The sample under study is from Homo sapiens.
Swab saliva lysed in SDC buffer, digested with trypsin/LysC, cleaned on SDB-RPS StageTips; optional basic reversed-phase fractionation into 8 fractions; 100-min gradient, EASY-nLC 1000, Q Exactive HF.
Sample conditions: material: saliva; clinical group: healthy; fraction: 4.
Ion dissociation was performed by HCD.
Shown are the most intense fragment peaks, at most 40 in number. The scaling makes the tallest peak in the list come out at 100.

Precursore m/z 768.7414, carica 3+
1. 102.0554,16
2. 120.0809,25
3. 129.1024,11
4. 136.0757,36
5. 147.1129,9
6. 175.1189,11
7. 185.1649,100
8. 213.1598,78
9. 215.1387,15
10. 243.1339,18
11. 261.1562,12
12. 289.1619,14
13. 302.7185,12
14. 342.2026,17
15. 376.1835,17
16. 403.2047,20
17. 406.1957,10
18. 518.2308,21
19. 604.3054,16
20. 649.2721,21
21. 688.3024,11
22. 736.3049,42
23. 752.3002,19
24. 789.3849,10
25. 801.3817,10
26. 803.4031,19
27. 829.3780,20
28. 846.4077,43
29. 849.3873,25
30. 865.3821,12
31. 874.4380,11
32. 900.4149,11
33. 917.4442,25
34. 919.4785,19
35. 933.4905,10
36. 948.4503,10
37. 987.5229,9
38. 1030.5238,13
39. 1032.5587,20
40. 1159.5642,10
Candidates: {"VLEYLTAEILELAGNAAR(+0.98)DNK": "more likely than not, 70%", "VLEYLTAEILELAGNAARDN(+0.98)K": "less likely, 15%", "VLEYLTAEILELAGN(+0.98)AARDNK": "less likely, 10%"}
Fragment annotation (best match): {"102.0554": "E immonium", "129.1024": "y1-H2O", "136.0757": "Y immonium", "147.1129": "y1", "185.1649": "a2", "213.1598": "b2", "215.1387": "int. LT", "243.1339": "int. LE", "261.1562": "y2", "342.2026": "b3", "376.1835": "y3", "406.1957": "int. LEY", "604.3054": "y5", "789.3849": "y7", "829.3780": "y8-NH3", "846.4077": "y8", "900.4149": "y9-NH3", "917.4442": "y9", "919.4785": "b8", "1030.5238": "y10", "1032.5587": "b9", "1159.5642": "y11"}